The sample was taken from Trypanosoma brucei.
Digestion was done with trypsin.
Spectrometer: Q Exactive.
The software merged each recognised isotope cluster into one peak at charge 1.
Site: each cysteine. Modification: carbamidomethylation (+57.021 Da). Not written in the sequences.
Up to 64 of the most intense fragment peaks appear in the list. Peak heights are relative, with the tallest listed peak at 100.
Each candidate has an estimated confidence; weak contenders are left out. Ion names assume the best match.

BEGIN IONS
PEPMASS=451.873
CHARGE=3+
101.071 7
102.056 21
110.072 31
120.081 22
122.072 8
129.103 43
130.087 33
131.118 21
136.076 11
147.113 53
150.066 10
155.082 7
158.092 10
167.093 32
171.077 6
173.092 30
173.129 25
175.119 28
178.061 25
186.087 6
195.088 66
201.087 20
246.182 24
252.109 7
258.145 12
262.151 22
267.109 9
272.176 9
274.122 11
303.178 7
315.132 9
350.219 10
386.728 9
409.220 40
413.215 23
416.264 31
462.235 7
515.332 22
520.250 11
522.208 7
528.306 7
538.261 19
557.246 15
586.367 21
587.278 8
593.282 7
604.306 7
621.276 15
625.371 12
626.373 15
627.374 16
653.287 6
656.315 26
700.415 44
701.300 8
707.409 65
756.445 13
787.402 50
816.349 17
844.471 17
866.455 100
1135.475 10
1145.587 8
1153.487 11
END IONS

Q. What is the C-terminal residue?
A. Arginine [R].

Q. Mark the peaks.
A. 102.056 = E immonium, 120.081 = F immonium, 158.092 = y1-NH3, 173.129 = a2, 175.119 = y1, 262.151 = y2, 409.220 = y3, 520.250 = y4-H2O, 538.261 = y4, 587.278 = b5, 653.287 = y5, 816.349 = b8, 1135.475 = y10-H2O, 1153.487 = y10

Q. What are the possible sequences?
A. TVRDDGGDEFSR [very high, 99%]